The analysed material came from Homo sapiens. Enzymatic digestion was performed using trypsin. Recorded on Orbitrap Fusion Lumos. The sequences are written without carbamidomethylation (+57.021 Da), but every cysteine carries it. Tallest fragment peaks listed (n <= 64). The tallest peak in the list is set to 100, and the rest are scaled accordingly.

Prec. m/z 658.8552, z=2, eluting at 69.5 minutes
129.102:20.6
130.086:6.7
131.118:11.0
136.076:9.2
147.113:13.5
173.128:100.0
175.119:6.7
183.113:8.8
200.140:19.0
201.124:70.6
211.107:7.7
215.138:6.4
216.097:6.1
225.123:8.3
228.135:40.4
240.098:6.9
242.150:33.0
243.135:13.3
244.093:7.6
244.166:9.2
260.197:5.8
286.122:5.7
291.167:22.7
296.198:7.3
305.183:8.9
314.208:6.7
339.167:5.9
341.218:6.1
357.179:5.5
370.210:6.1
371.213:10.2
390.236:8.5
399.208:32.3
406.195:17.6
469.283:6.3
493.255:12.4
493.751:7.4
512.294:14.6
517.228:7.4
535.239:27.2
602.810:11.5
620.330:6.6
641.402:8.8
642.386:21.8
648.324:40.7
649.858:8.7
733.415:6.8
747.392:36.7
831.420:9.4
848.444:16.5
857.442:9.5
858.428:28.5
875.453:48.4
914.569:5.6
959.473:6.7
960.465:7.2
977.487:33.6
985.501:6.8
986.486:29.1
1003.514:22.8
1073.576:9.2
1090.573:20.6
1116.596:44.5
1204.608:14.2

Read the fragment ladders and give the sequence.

The neutral mass is 1315.696 Da for the 2+ precursor at m/z 658.8552.

y series read C-terminus first; origin at water plus a proton (19.018):
y1 147.113: +128.095 = K
y3 291.167: +144.054 = perhaps G + S (order unknown)
y4 406.195: +115.028 = D
y5 535.239: +129.044 = E
y6 648.324: +113.085 = L/I
y7 747.392: +99.068 = V
y8 875.453: +128.061 = Q
y9 1003.514: +128.061 = Q
y10 1116.596: +113.082 = L/I
Remaining mass between the last y ion and MH+: 200.11 = perhaps L/I + S, or T + V (order unknown)

Series: b; read from: N-terminus; start: a proton (1.007):
b2 201.124: +200.117 = perhaps L/I + S, or T + V (order unknown)
b3 314.208: +113.084 = L/I

Partial sequence: [200.117]LQQVLED[144.054]K. Any L could be I.

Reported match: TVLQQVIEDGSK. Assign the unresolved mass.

200.117 Da is TV, whose residues add up to 200.116.
144.054 Da is GS, whose residues add up to 144.053.
The peptide's calculated mass is 1315.698 Da.

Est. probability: 99%
Peak assignments: 147.113 = y(1); 291.167 = y(3); 406.195 = y(4); 535.239 = y(5); 648.324 = y(6); 747.392 = y(7); 875.453 = y(8); 1003.514 = y(9); 1116.596 = y(10); 201.124 = b(2); 314.208 = b(3); 129.102 = y(1)-H2O; 130.086 = y(1)-NH3; 517.228 = y(5)-H2O; 857.442 = y(8)-H2O; 858.428 = y(8)-NH3; 985.501 = y(9)-H2O; 986.486 = y(9)-NH3; 493.255 = y(9)-H2O++; 493.751 = y(9)-NH3++; 183.113 = b(2)-H2O; 296.198 = b(3)-H2O; 173.128 = a(2); 649.858 = prec-H2O++; 200.140 = internal QV-CO; 215.138 = internal IE-CO; 225.123 = internal IE-H2O; 228.135 = internal QV; 242.150 = internal LQ; 243.135 = internal IE; 341.218 = internal VLQ; 370.210 = internal LQQ; 469.283 = internal VLQQ